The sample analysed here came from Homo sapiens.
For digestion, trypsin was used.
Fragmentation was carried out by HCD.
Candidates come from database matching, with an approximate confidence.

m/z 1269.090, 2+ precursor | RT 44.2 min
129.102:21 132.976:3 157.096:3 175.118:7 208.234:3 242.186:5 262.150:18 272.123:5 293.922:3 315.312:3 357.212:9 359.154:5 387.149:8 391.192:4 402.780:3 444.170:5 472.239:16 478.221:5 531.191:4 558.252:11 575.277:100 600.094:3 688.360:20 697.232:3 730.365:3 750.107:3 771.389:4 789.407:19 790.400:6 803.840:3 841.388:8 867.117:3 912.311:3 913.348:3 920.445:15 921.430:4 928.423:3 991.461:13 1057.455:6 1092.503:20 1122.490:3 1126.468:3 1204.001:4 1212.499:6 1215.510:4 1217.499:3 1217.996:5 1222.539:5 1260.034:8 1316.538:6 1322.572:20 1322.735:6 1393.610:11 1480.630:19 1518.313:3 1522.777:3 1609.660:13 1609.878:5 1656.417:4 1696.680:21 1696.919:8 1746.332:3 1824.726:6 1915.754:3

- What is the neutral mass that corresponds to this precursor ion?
  The calculation (m/z − 1.00728) × 2 returns 2536.165 Da.

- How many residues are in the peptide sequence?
  Number of residues: 24.

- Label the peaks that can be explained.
  175.118 = y1 +R; 262.150 = y2 +S; 391.192 = y3 +E; 478.221 = y4 +S; 575.277 = y5 +P; 688.360 = y6 +L; 789.407 = y7 +T; 920.445 = y8 +M; 242.186 = b2 +IK; 357.212 = b3 +D; 472.239 = b4 +D; 558.252 = y5-NH3; 359.154 = internal KDD

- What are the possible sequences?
  IKDDGPSQSESATETAMTLPSESR (firm)

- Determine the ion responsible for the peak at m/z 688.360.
  At m/z 688.360 the ion is y6, which denotes the last 6 residues (LPSESR), charge 1+.

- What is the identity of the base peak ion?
  Peak at m/z 575.277, assigned y5: the last 5 residues (PSESR), charge 1+.

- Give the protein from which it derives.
  Leucine-rich repeat-containing protein 40 (LRRC40, Q9H9A6), residues 369 to 392.

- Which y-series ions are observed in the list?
  y1, y2, y3, y4, y5, y6, y7 and y8.